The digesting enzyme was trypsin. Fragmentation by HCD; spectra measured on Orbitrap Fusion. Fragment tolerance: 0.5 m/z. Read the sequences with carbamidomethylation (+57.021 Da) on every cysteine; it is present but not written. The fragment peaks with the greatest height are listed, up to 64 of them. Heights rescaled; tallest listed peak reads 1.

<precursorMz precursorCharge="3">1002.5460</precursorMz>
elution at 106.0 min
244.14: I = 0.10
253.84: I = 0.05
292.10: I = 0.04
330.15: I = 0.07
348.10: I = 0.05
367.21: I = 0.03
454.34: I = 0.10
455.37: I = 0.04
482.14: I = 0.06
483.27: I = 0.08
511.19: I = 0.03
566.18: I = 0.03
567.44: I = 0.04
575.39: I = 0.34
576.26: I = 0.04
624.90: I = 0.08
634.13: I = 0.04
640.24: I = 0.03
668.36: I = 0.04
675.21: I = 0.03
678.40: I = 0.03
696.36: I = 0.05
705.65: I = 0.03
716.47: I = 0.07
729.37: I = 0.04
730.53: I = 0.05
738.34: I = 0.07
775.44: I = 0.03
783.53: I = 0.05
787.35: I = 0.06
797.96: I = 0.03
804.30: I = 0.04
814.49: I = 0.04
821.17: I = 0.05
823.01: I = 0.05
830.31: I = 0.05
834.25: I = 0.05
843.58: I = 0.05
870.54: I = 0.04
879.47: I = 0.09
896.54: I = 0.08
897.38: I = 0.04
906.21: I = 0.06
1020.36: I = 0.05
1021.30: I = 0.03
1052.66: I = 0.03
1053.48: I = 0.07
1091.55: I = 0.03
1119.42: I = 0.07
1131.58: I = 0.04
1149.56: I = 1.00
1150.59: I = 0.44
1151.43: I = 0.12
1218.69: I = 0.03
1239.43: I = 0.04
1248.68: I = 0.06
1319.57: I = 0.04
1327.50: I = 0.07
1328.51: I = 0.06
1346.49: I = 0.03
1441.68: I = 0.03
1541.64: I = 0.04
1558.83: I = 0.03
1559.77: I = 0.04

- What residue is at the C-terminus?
  That is lysine (K).

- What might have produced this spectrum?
  LSFYQVTDVDKYVQAVPGVLDTLPLPK (near certain)

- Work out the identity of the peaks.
  244.14: y2, 330.15: b3-H2O, 348.10: b3, 454.34: y4, 483.27: a4, 511.19: b4, 567.44: y5, 575.39: y11 2+, 624.90: y12 2+, 668.36: y6, 738.34: b6, 783.53: y7, 879.47: b15 2+ or y8-NH3, 896.54: y8, 897.38: y8 iso1, 1052.66: y10, 1053.48: b9, 1149.56: y11, 1150.59: y11 iso1, 1248.68: y12, 1441.68: b12-H2O, 1558.83: b13, 1559.77: b13 iso1

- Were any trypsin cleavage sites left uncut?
  1; cleavage was missed after K11.